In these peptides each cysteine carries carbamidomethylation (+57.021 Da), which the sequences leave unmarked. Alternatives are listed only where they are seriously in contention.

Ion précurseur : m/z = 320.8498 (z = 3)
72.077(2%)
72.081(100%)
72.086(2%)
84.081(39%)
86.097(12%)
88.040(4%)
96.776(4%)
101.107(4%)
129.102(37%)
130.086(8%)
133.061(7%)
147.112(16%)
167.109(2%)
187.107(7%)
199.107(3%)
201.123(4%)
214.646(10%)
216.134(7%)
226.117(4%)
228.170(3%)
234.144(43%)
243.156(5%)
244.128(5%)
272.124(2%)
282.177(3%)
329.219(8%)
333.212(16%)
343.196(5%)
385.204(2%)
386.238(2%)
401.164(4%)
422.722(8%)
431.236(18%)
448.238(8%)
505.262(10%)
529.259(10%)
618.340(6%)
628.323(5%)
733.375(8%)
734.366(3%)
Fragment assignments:
- 72.081: immonium V
- 234.144: y2
- 84.081: immonium K-NH3
- 129.102: y1-H2O
- 431.236: y8(2+)
- 147.112: y1
- 333.212: y3
- 86.097: immonium L/I
- 505.262: y5
- 448.238: y4
- 130.086: y1-NH3
- 422.722: y8-NH3(2+)
- 733.375: y7
- 187.107: int. VS
- 216.134: y2-H2O
- 618.340: y6
- 244.128: y5-H2O(2+)
- 343.196: b3
- 628.323: b6
- 88.040: immonium D
- 101.107: immonium K
- 401.164: int. DLGD
- 228.170: b2
- 385.204: int. LGDV
- 272.124: int. GDV
- 167.109: y3(2+)
Top candidate: VKDLGDVSK (high, 99%)
PTMs: none; Theoretical neutral mass: 959.5288 Da; Explained intensity: 85%; Bond coverage: 8 of 8; Neutral mass: 959.528 Da; Residues whose order the peaks leave open: none

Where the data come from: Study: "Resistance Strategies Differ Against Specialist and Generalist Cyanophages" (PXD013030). Experimental condition: organism: Synechococcus; treatment: cyanophage infection. Digest: trypsin. Which instrument and fragmentation? Q Exactive and HCD.